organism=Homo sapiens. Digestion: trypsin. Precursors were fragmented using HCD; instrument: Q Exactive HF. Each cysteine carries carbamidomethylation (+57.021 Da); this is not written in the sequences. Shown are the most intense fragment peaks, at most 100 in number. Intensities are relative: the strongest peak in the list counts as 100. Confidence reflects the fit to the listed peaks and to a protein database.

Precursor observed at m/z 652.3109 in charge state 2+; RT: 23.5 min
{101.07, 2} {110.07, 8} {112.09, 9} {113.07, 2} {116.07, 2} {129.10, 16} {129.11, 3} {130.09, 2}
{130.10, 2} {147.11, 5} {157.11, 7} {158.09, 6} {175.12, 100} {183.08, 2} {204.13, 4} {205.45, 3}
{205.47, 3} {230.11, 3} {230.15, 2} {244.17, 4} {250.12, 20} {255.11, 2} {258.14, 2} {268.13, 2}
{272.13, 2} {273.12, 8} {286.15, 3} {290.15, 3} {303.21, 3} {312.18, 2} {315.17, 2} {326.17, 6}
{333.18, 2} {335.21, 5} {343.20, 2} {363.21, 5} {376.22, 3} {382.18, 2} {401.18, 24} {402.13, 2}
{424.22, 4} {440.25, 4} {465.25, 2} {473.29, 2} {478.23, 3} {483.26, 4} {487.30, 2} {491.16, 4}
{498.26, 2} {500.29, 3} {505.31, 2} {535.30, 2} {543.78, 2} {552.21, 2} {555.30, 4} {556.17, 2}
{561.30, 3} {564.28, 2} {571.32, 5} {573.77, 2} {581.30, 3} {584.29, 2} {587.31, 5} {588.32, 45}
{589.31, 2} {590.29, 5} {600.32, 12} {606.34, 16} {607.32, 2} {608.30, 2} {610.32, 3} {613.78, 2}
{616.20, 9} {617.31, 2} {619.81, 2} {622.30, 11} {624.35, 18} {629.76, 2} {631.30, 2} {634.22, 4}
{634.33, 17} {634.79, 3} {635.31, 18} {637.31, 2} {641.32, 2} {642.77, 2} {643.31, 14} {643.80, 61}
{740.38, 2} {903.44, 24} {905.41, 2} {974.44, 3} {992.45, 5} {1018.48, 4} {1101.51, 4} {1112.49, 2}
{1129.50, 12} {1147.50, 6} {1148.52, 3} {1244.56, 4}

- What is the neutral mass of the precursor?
  Taking the proton mass 1.00728 off the m/z and then multiplying by 2 gives 1302.607 Da.

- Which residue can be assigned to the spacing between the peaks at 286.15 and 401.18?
  The difference is 115.03, which corresponds to aspartate (D), residue mass 115.03.

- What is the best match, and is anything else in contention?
  REDYVGGQSHR
Estimated confidence: almost certain

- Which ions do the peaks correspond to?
  175.12 y1, 312.18 y2, 584.29 y5, 641.32 y6, 740.38 y7, 903.44 y8, 1018.48 y9, 1147.50 y10, 286.15 b2, 401.18 b3, 905.41 b8, 992.45 b9, 1129.50 b10, 157.11 y1-H2O, 158.09 y1-NH3, 382.18 y3-NH3, 974.44 b9-H2O, 1112.49 b10-NH3, 129.11 a1, 1101.51 a10, 643.31 p-H2O(2+), 643.80 p-NH3(2+), 255.11 int(GQS-H2O), 273.12 int(GQS), 101.07 imm. Q, 110.07 imm. H, 112.09 imm. R-NH3

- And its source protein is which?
  E3 ubiquitin-protein ligase RBBP6 (RBBP6, Q7Z6E9), residues 880 to 890.

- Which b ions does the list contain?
  b2, b3, b8, b9 and b10.

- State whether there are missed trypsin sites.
  1 missed, following R1.